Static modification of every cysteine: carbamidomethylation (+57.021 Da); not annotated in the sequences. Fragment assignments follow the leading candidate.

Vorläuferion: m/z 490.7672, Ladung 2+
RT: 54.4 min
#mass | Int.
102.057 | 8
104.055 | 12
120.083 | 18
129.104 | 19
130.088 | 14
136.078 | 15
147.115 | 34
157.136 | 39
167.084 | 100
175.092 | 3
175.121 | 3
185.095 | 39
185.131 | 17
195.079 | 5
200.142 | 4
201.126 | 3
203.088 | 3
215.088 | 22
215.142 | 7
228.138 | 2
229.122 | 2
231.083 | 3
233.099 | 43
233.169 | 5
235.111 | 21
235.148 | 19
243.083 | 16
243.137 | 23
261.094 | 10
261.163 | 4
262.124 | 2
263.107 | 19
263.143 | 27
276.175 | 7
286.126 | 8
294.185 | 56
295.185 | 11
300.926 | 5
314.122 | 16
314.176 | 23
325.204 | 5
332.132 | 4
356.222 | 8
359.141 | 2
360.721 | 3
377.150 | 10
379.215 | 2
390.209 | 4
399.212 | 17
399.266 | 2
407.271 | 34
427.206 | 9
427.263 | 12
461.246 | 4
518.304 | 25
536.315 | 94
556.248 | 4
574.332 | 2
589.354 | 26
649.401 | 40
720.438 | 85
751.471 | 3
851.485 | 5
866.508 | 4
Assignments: a1 102.057; M immonium 104.055; F immonium 120.083; y1-H2O 129.104; y1-NH3 130.088; y1 147.115; int(AI-CO) 157.136; int(MA-CO) 175.092; int(AI) 185.131; int(MA) 203.088; int(IE-CO) 215.142; a2 233.099; int(LF-CO) 233.169; b2-H2O 243.083; int(IE) 243.137; b2 261.094; int(LF) 261.163; y2-H2O 276.175; y2 294.185; b3-H2O 314.122; int(AIE) 314.176; y5 2+ 325.204; b3 332.132; int(IEL) 356.222; y6 2+ 360.721; int(ELF) 390.209; y3 407.271; b4-H2O 427.206; int(AIEL) 427.263; y4-H2O 518.304; y4 536.315; b5-H2O 556.248; y5 649.401; y6 720.438; y7 851.485
Leading candidate: EMAIELFK (prob. 99%)
PTMs: none
Share of listed intensity explained: 65%
Precursor neutral mass: 979.520 Da

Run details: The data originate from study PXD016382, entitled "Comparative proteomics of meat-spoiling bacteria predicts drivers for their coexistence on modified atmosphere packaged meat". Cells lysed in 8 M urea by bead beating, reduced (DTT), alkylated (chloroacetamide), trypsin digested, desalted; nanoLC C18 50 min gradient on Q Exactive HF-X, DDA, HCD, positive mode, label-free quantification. Sample conditions: material: bacterial cells; medium: meat simulation medium; time: exponential growth phase. Digested with trypsin. For these measurements the instrument was Q Exactive HF-X and fragmentation was done by HCD.